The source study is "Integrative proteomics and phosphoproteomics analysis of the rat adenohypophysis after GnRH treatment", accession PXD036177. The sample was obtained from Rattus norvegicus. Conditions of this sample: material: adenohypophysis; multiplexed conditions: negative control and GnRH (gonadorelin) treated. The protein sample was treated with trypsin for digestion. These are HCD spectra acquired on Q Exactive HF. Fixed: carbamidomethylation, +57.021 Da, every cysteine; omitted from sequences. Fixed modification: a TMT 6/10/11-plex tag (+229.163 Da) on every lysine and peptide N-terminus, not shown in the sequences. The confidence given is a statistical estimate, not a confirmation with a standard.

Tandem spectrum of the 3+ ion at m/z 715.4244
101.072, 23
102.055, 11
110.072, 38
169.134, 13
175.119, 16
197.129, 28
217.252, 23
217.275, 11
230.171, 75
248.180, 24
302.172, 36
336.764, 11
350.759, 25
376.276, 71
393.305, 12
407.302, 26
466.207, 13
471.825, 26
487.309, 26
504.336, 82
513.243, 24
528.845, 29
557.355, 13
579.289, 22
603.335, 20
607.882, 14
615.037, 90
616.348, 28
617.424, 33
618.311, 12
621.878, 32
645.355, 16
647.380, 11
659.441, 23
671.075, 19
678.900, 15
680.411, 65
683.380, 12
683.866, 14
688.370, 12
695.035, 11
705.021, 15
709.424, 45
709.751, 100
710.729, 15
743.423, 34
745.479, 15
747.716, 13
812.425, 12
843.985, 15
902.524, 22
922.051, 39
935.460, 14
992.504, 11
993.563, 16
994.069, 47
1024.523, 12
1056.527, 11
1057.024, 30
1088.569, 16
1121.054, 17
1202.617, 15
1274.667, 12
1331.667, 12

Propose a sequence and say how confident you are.
KIIENGENEKPVS (prob. 99%)

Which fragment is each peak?
102.055	immonium E
230.171	whole tag
302.172	y3
350.759	b2^2
407.302	b3^2
471.825	b4^2
528.845	b5^2
557.355	b6^2
621.878	b7^2
678.900	b8^2
709.424	p-H2O^3
709.751	p-NH3^3
743.423	b9^2
902.524	y6
922.051	b10^2
1088.569	y8
1202.617	y9
1331.667	y10

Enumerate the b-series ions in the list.
b2, b3, b4, b5, b6, b7, b8, b9 and b10.